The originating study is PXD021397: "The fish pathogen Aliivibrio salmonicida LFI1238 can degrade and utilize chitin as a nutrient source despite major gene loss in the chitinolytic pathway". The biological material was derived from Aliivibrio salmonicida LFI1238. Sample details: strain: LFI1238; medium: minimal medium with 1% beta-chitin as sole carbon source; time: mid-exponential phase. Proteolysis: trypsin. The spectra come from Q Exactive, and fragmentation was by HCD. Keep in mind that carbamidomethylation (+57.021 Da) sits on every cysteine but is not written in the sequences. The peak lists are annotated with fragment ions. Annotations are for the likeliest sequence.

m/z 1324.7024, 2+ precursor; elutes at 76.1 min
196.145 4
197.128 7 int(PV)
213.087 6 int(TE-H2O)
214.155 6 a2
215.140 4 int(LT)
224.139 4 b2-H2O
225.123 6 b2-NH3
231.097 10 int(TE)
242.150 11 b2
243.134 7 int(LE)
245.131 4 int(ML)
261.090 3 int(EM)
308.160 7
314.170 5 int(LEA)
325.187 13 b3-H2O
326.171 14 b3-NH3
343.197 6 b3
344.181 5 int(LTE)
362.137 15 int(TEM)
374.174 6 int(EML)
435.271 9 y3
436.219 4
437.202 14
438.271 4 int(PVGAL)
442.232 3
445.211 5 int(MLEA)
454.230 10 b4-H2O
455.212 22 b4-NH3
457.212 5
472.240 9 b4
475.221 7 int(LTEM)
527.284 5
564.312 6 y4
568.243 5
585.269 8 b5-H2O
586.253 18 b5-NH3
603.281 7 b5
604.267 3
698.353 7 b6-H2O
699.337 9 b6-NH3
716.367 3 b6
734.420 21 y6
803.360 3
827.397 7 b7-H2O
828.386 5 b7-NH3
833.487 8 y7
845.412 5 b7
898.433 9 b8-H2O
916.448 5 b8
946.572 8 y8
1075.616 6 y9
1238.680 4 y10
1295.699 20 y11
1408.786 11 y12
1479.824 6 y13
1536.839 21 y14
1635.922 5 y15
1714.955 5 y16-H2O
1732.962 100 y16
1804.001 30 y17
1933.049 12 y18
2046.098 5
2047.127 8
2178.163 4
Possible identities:
1. QLTEMLEAPVGALGYELVGLEFIR: 99%
Modifications: none
Formula: C121H194N28O36S
Precursor mass error: -1.1 ppm
Intensity explained: 88%
Backbone bonds with an ion: 19 of 23
Protein's organism: Aliivibrio salmonicida